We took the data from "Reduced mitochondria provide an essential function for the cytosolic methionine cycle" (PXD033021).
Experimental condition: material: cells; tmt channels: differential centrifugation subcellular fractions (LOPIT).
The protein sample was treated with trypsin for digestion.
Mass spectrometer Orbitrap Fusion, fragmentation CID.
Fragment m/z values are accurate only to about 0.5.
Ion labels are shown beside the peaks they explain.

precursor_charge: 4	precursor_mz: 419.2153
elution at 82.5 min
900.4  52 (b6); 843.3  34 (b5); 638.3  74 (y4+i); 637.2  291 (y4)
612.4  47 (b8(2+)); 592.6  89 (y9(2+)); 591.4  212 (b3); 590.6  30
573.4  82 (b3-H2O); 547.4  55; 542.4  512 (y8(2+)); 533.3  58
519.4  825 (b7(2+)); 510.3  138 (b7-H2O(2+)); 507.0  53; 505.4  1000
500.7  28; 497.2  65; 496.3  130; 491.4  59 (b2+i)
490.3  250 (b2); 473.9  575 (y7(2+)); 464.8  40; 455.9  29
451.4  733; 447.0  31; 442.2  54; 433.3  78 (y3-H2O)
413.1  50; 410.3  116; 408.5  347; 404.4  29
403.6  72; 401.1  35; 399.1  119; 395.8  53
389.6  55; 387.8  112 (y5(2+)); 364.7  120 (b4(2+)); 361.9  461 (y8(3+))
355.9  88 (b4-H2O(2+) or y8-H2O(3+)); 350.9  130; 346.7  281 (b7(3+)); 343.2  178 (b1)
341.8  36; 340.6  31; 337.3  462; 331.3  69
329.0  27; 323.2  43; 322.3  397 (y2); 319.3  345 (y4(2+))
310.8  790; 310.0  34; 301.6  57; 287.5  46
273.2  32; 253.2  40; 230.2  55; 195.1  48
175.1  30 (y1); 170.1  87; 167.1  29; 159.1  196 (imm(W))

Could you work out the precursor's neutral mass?
The calculation (m/z − 1.00728) × 4 returns 1672.832 Da.

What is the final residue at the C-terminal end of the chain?
R = arginine.

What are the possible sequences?
(+229.16)-IFTHDGHWEFR
Probability: 99%

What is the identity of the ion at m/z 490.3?
m/z 490.3 is labelled b2, which refers to the first 2 residues (IF), charge 1+.

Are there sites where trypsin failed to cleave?
No, none.

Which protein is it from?
Ufm1-specific protease 2 (PAPYR_4349, A0ABQ8USA4), residues 41 to 51.

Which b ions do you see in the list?
b1, b2, b3, b4, b5, b6, b7 and b8.